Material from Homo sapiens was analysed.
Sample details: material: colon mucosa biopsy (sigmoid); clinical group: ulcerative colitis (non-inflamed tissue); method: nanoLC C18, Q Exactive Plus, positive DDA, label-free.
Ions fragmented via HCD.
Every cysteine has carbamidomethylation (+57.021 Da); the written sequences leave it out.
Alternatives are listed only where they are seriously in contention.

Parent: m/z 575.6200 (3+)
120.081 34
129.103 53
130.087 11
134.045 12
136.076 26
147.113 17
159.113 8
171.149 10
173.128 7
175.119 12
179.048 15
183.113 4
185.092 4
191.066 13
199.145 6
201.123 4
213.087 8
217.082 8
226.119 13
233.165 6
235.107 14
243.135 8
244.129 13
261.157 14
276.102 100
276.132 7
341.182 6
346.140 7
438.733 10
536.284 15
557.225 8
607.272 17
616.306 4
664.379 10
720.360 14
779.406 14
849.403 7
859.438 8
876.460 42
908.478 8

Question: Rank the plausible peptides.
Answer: KDFSELEPDKFQNK, 99%

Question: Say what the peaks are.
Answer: y1-H2O 129.103, y7 876.460, Imm-F 120.081, b5 607.272, y1 147.113, y4 536.284, y2 261.157, int FS 235.107, y6 779.406, b6 720.360, b2 244.129, b2-H2O 226.119, y1-NH3 130.087, y5 664.379, y7^2+ 438.733, int SE 217.082, int EL 243.135, y7-NH3 859.438, int PD 213.087, b7 849.403, int FQ 276.132, int PDK 341.182, int PDKFQ 616.306, int PD-CO 185.092

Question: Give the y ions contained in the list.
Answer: y1, y2, y4, y5, y6 and y7.

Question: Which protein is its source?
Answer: Glycogen phosphorylase, liver form (PYGL, P06737), residues 470 to 483.

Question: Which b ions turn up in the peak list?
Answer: b2, b5, b6 and b7.

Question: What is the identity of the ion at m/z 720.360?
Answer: Ion: b6. m/z: 720.360. Corresponds to the first 6 residues (KDFSEL), charge 1+.